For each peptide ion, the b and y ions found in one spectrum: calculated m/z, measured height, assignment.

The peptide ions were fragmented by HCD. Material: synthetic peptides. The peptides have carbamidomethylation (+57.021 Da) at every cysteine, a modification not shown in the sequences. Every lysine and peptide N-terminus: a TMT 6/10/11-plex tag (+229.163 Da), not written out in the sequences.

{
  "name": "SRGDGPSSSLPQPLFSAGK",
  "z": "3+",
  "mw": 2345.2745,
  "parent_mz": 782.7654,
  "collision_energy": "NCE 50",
  "mz": [237.155,265.666,317.202,323.180,351.690,376.276,400.217,433.297,443.733,473.303,487.249,504.334,530.765,587.307,591.366,635.833,645.352,699.862,702.373,738.435,799.426,851.519,886.458,948.572,973.490,1060.522,1173.606,1270.659],
  "intensity": [6,2,17,79,15,45,13,77,20,13,34,52,38,8,83,3,100,2,11,48,2,11,8,17,13,25,7,2],
  "ann": ["b2^2+","b3^2+","b1","b4^2+","b5^2+","y1","b6^2+","y2","b7^2+","b2","b8^2+","y3","b9^2+","b10^2+","y4","b11^2+","b4","b12^2+","b5","y5","b6","y6","b7","y7","b8","b9","b10","b11"]
}

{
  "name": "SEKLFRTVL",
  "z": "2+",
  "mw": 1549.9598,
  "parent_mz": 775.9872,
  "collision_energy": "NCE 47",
  "mz": [231.170,317.202,318.197,446.245,458.797,488.319,532.331,610.382,617.890,635.388,748.472,803.503,916.587,1063.655,1234.772],
  "intensity": [25,63,4,100,26,15,15,10,4,16,10,16,6,10,5],
  "ann": ["y2","b1","y5^2+","b2","b4^2+","y4","b5^2+","b6^2+","y8^2+","y5","y6","b3","b4","b5","y8"]
}

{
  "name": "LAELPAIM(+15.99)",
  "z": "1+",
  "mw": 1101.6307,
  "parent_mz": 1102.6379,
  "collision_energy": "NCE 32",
  "mz": [166.053,279.137,343.254,350.174,414.291,447.227,543.334,560.311,656.418,753.471,824.508,937.592],
  "intensity": [2,7,15,1,16,19,100,3,76,5,13,4],
  "ann": ["y1","y2","b1","y3","b2","y4","b3","y5","b4","b5","b6","b7"]
}